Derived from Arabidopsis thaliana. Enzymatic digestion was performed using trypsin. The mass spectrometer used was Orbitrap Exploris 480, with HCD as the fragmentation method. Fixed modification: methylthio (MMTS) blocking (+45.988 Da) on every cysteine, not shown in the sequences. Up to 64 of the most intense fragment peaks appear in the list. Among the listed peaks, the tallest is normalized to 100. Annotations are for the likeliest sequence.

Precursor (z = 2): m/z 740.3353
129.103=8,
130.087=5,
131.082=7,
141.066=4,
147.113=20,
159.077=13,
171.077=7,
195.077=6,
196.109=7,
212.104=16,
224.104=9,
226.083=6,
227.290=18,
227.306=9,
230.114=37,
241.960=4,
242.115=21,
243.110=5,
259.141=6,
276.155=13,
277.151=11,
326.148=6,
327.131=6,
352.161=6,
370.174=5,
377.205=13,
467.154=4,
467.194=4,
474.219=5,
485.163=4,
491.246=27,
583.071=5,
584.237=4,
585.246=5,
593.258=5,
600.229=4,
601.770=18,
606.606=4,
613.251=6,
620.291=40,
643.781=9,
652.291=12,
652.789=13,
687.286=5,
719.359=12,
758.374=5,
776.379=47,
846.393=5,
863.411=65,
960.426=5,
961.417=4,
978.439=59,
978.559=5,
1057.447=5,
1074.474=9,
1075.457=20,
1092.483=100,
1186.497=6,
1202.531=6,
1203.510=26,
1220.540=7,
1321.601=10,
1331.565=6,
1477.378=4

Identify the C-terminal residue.
K = lysine.

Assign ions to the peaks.
147.113 is y1 +K | 276.155 is y2 +E | 377.205 is y3 +T | 491.246 is y4 +N | 620.291 is y5 +E | 719.359 is y6 +V | 776.379 is y7 +G | 863.411 is y8 +S | 978.439 is y9 +D | 1092.483 is y10 +N | 1220.540 is y11 +Q | 1321.601 is y12 +T | 159.077 is b2 +AS | 129.103 is y1-H2O | 130.087 is y1-NH3 | 474.219 is y4-NH3 | 758.374 is y7-H2O | 846.393 is y8-NH3 | 960.426 is y9-H2O | 961.417 is y9-NH3 | 1074.474 is y10-H2O | 1075.457 is y10-NH3 | 1202.531 is y11-H2O | 1203.510 is y11-NH3 | 601.770 is y11-H2O++ | 652.291 is y12-H2O++ | 652.789 is y12-NH3++ | 141.066 is b2-H2O | 242.115 is b3-H2O | 370.174 is b4-H2O | 600.229 is b6-NH3 | 1186.497 is b12-H2O | 131.082 is a2 | 212.104 is int. TQ-H2O | 230.114 is int. TQ | 243.110 is int. QN

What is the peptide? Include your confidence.
ASTQNDSGVENTEK
Match confidence: 0.90
Other contenders: none in contention

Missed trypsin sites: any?
Missed sites: 0.